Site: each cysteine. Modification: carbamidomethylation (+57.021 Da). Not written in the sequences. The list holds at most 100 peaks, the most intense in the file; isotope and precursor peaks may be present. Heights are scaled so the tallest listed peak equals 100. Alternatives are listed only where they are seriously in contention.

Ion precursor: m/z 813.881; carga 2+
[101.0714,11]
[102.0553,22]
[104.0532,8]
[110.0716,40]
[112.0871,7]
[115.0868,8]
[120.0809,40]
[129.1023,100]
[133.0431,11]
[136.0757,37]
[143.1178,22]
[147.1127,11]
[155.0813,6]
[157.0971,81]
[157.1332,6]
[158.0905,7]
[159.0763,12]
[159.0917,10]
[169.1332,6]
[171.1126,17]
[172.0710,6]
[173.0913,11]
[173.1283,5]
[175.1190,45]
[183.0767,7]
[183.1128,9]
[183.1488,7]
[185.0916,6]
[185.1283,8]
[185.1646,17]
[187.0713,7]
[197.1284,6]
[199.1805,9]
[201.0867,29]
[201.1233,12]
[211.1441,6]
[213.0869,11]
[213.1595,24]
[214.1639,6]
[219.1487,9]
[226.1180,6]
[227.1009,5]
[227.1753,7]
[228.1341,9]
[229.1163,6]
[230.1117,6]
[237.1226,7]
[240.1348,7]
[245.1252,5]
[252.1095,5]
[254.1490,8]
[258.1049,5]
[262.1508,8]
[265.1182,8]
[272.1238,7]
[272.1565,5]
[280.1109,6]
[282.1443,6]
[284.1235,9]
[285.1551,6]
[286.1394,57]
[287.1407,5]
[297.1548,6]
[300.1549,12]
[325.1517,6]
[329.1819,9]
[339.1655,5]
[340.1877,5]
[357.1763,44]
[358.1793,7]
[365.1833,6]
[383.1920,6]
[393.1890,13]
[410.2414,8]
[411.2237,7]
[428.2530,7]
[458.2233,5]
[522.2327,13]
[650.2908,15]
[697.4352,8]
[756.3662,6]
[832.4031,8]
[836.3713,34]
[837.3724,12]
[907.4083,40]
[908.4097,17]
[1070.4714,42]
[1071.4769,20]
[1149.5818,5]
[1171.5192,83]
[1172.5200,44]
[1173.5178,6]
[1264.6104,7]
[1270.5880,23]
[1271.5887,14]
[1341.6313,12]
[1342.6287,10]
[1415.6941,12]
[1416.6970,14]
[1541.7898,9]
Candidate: GVEAVTYAWQEMSR
Probability correct: 99%
Mods: none
Bonds covered: 12 of 13
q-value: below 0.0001
Species: Bordetella bronchiseptica
Measured neutral mass: 1625.747 Da
Residues the ladder does not order: G1-V2
Annotation: y1 = 175.1190, y2 = 262.1508, y3 = 393.1890, y4 = 522.2327, y5 = 650.2908, y6 = 836.3713, y7 = 907.4083, y8 = 1070.4714, y9 = 1171.5192, y10 = 1270.5880, y11 = 1341.6313, b2 = 157.0971, b3 = 286.1394, b4 = 357.1763, y1-NH3 = 158.0905, y2-NH3 = 245.1252, b4-H2O = 339.1655, a2 = 129.1023, a4 = 329.1819, internal-AV-CO = 143.1178, internal-AV = 171.1126, internal-EA-CO = 173.0913, internal-VT-CO = 173.1283, internal-EA-H2O = 183.0767, internal-VT-H2O = 183.1128, internal-EA = 201.0867, internal-VT = 201.1233, internal-VE = 229.1163, internal-TY-CO = 237.1226, internal-TY = 265.1182, internal-VEA-H2O = 282.1443, internal-VEA = 300.1549, immonium Q = 101.0714, immonium E = 102.0553, immonium M = 104.0532, immonium R-NH3 = 112.0871, immonium Y = 136.0757, immonium W = 159.0917, b3 iso1 = 287.1407, b4 iso1 = 358.1793, y6 iso1 = 837.3724, y7 iso1 = 908.4097, y8 iso1 = 1071.4769, y9 iso1 = 1172.5200, y9 iso2 = 1173.5178, y10 iso1 = 1271.5887, y11 iso1 = 1342.6287

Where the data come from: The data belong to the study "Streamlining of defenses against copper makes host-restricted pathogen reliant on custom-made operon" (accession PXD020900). Sample from Bordetella bronchiseptica. Recorded for this sample: material: cells; medium: Stainer-Scholte medium. Proteolysis was carried out with trypsin. Instrument for these spectra: Q Exactive.